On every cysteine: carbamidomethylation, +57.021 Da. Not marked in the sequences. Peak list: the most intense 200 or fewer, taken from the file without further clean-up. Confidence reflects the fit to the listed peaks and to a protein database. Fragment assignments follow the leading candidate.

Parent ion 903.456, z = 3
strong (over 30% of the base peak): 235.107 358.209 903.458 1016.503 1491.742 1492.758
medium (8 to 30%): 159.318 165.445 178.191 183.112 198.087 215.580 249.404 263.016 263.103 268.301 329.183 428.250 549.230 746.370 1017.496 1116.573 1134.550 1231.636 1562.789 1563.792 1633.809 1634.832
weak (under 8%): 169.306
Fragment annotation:
358.21	y3
1016.50	y9
1231.64	y11
1491.74	y13
746.37	y13 2+
1562.79	y14
1633.81	y15
263.10	b2
549.23	b6
235.11	a2
903.46	parent 3+
329.18	internal SLQ
428.25	internal VSLQ
1563.79	y14 isotope
Candidate: DFGSAAVSLQVAAPYSKPSMTLEPNK
How sure: very likely
PTMs: none | Chemical formula: C120H190N30O39S | Theoretical neutral mass: 2707.3527 Da | Intensity explained: 67% | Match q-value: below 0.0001 | Species: Homo sapiens | Measured neutral mass: 2707.346 Da

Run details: The sample was sourced from Homo sapiens. Digestion: trypsin. MS instrument: Orbitrap Fusion Lumos.